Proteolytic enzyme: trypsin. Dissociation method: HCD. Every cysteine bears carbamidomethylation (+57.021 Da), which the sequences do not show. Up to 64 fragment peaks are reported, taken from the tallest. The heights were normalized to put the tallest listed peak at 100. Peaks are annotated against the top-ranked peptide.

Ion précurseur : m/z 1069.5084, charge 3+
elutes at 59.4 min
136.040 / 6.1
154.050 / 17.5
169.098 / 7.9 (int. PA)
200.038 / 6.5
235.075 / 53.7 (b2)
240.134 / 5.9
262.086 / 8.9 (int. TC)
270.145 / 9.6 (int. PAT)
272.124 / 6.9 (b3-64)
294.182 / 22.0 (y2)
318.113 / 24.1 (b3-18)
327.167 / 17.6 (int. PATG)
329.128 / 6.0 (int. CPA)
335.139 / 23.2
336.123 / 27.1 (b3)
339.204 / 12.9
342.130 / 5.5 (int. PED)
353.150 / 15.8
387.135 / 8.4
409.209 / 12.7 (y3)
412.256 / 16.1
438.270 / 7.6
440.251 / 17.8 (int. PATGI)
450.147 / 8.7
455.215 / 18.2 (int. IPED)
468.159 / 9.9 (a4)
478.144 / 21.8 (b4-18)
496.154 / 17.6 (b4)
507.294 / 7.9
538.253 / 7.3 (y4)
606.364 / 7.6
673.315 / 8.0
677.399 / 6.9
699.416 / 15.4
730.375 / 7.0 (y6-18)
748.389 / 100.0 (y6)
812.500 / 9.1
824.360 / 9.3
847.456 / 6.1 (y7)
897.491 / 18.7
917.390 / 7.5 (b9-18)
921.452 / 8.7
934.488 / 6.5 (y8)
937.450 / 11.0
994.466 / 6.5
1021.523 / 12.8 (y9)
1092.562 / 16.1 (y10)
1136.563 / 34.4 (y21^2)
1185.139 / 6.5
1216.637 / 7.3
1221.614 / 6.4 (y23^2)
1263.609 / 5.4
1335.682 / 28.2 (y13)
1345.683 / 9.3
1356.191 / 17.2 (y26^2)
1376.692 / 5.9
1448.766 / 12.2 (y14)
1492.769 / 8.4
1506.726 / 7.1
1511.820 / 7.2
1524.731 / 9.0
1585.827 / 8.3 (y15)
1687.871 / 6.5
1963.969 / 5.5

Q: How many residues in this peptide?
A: The peptide is 30 residues long.

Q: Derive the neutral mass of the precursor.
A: Applying (m/z − 1.00728) × 3 yields 3205.503 Da.

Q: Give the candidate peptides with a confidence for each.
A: {"SM(+15.99)TCPATGIPEDMLTHIGSVASSVPLEDFK": 0.99}

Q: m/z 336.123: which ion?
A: Ion: b3. m/z: 336.123. Corresponds to the first 3 residues (SMT), charge 1+.

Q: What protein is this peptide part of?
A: 2-oxoglutarate dehydrogenase-like, mitochondrial (OGDHL, Q9ULD0, Homo sapiens), residues 588 to 617.

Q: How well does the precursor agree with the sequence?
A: Theoretical m/z 1069.5067; mass error +1.6 ppm.